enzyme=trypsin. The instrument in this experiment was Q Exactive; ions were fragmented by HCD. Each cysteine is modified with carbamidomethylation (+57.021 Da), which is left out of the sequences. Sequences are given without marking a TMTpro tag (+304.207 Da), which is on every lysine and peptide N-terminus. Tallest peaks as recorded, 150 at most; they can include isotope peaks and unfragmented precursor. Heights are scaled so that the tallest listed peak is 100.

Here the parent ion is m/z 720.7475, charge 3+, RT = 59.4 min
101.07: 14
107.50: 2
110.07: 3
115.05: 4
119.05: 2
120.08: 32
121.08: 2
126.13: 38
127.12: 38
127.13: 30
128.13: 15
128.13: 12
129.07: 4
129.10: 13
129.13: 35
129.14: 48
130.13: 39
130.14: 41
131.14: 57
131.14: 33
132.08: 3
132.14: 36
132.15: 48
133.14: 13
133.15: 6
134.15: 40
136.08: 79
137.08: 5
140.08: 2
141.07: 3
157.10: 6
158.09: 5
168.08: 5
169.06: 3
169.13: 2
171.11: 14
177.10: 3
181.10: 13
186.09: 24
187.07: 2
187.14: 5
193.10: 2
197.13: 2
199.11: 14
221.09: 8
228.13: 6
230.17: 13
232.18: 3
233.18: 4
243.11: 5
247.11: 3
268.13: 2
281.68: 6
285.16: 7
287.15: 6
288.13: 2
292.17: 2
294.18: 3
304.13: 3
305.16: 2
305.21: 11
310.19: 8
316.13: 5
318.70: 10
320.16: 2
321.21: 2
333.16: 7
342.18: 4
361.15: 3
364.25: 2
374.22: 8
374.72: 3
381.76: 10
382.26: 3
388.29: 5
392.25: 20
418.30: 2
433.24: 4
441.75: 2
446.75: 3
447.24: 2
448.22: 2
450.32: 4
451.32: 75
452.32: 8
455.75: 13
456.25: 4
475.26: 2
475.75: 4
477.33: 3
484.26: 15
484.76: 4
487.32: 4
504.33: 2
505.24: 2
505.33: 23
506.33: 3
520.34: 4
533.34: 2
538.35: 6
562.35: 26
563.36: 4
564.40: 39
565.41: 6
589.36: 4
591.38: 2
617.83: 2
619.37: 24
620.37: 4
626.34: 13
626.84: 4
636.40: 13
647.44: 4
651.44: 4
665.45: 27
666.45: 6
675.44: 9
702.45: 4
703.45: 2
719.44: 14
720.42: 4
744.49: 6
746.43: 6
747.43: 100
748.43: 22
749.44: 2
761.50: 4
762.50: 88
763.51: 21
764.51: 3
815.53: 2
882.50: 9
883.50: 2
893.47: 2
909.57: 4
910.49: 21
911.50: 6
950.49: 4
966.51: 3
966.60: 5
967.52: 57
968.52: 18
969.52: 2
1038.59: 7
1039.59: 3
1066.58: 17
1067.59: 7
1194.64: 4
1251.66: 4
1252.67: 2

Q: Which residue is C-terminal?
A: Lysine, K.

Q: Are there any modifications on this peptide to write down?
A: No modifications to list.

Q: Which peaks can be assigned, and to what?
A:
* 451.32 = y1 +K
* 564.40 = y2 +I
* 665.45 = y3 +T
* 762.50 = y4 +P
* 381.76 = y4²⁺
* 909.57 = y5 +F
* 966.60 = y6 +G
* 392.25 = b1 +S
* 505.33 = b2 +L
* 562.35 = b3 +G
* 619.37 = b4 +G
* 747.43 = b5 +Q
* 910.49 = b6 +Y
* 967.52 = b7 +G
* 1066.58 = b8 +V
* 1194.64 = b9 +Q
* 1251.66 = b10 +G
* 647.44 = y3-H2O
* 744.49 = y4-H2O
* 487.32 = b2-H2O
* 893.47 = b6-NH3
* 950.49 = b7-NH3
* 364.25 = a1
* 477.33 = a2
* 591.38 = a4
* 719.44 = a5
* 882.50 = a6
* 1038.59 = a8
* 115.05 = int(GG)
* 129.10 = int(GV-CO)
* 157.10 = int(GV)
* 158.09 = int(GQ-CO)
* 171.11 = int(LG)
* 181.10 = int(PT-H2O)
* 186.09 = int(GQ)
* 193.10 = int(YG-CO)
* 199.11 = int(PT)
* 221.09 = int(YG)
* 228.13 = int(VQ)
* 243.11 = int(GGQ)
* 285.16 = int(GVQ)
* 320.16 = int(YGV)
* 333.16 = int(QGF)
* 342.18 = int(GVQG)
* 448.22 = int(QYGV)
* 101.07 = imm(Q)
* 120.08 = imm(F)
* 136.08 = imm(Y)
* 305.21 = whole tag
* 126.13 = tag reporter
* 127.12 = tag reporter
* 127.13 = tag reporter
* 128.13 = tag reporter
* 128.13 = tag reporter
* 129.13 = tag reporter
* 129.14 = tag reporter
* 130.13 = tag reporter
* 130.14 = tag reporter
* 131.14 = tag reporter
* 131.14 = tag reporter
* 132.14 = tag reporter
* 132.15 = tag reporter
* 133.14 = tag reporter
* 133.15 = tag reporter
* 134.15 = tag reporter
* 121.08 = imm(F)+i
* 137.08 = imm(Y)+i
* 382.26 = y4²⁺+i
* 452.32 = y1+i
* 506.33 = b2+i
* 563.36 = b3+i
* 565.41 = y2+i
* 620.37 = b4+i
* 666.45 = y3+i
* 748.43 = b5+i
* 749.44 = b5+2i
* 763.51 = y4+i
* 764.51 = y4+2i
* 883.50 = a6+i
* 911.50 = b6+i
* 968.52 = b7+i
* 969.52 = b7+2i
* 1039.59 = a8+i
* 1067.59 = b8+i
* 1252.67 = b10+i

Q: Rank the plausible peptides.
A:
1) SLGGQYGVQGFPTIK (very strong, 99%)

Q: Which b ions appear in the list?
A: b1, b2, b3, b4, b5, b6, b7, b8, b9 and b10.

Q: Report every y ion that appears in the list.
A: y1, y2, y3, y4, y5 and y6.

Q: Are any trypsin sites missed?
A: None were missed.